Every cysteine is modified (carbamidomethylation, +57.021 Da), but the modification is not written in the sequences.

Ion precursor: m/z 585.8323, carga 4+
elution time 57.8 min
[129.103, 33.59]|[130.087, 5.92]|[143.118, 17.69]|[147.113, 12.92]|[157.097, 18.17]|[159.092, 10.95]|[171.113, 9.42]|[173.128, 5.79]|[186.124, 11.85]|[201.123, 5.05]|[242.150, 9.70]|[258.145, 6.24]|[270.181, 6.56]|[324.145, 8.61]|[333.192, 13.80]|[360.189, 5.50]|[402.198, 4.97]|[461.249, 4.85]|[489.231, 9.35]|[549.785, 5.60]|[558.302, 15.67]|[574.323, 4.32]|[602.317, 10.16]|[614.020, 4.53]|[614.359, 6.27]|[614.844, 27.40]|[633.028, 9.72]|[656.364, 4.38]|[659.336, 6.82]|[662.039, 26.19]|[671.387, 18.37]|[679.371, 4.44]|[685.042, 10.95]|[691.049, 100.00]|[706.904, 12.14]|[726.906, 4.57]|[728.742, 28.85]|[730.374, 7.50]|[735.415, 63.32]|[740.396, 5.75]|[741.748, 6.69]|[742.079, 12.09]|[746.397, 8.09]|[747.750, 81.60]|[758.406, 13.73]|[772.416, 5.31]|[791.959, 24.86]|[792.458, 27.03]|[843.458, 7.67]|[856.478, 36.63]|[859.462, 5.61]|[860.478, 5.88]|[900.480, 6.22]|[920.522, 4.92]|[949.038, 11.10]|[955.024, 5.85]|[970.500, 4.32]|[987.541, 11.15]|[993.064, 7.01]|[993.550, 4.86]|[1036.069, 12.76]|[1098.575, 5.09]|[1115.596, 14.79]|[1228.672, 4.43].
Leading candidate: VGISSGKEIGALLQQLREQWK, probability 0.99
Modified residues: none; Molecular formula: C104H174N30O31; Bond coverage: 18 of 20
Assigned peaks: 129.103 a2 | 130.087 y1-17 | 143.118 internal GI-28 | 147.113 y1 | 157.097 b2 | 159.092 imm W | 171.113 internal GI | 173.128 internal IS-28 | 186.124 internal GK | 201.123 internal IS | 242.150 internal LQ | 258.145 internal KE | 270.181 b3 | 333.192 y2 | 360.189 internal SSGK | 402.198 internal SGKE | 461.249 y3 | 549.785 y8-17^2 | 558.302 y8^2 | 614.020 y15^3 | 614.359 y15^3 iso1 | 614.844 y9^2 | 633.028 y16^3 | 662.039 y17^3 | 671.387 y10^2 | 691.049 y18^3 | 706.904 y11^2 | 726.906 y12-17^2 | 728.742 y19^3 | 735.415 y12^2 | 740.396 b8-18 | 746.397 y5 | 747.750 y20^3 | 758.406 b8 | 791.959 y13^2 | 792.458 y13^2 iso1 | 856.478 y14^2 | 920.522 y15^2 | 949.038 y16^2 | 987.541 y7 | 1036.069 y18^2 | 1098.575 y8-17 | 1115.596 y8 | 1228.672 y9

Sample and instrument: The sample under study is from Homo sapiens. The enzyme used for digestion was trypsin. The data were collected using HCD fragmentation.